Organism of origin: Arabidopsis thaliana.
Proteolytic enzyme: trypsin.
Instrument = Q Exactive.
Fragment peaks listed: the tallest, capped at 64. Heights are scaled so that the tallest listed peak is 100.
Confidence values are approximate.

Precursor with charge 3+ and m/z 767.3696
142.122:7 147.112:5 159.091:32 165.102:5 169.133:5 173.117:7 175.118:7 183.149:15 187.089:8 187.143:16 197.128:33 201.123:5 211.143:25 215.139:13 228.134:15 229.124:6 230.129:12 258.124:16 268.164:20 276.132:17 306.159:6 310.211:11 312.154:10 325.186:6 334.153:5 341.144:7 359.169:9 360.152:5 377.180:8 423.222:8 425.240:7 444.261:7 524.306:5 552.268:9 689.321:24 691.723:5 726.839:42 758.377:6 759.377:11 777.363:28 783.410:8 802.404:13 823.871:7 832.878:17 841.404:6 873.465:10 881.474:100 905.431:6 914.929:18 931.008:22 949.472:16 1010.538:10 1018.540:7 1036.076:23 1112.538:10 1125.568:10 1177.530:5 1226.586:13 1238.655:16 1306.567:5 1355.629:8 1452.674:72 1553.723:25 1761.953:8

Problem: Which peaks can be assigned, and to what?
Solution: y1+ at 147.112, y3+ at 423.222, y4+ at 552.268, y5+ at 689.321, y6+ at 802.404, y7+ at 949.472, y8+ at 1112.538, y9+ at 1226.586, y10+ at 1355.629, y11+ at 1452.674, y11++ at 726.839, y12+ at 1553.723, y12++ at 777.363, y13++ at 841.404, y14++ at 914.929, b2+ at 215.139, y13-NH3++ at 832.878, b2-H2O+ at 197.128, b3-H2O+ at 268.164, a2+ at 187.143, internal AW-CO at 230.129, internal AW at 258.124, internal FQ at 276.132, internal WF-CO at 306.159, internal WF at 334.153, internal PEN at 341.144, internal TAW at 359.169, internal FQT at 377.180, immonium W at 159.091

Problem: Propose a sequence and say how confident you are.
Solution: LTAWFQTPENYFIHEFEK
Match confidence: secure
Looks chimeric with: INPLVPVDLVIDHSVQVDVAR (3+, m/z 766.76): y1+ at 175.118, b2+ at 228.134, b3+ at 325.186, y9+ at 1010.538, y10+ at 1125.568, y16+ at 1761.953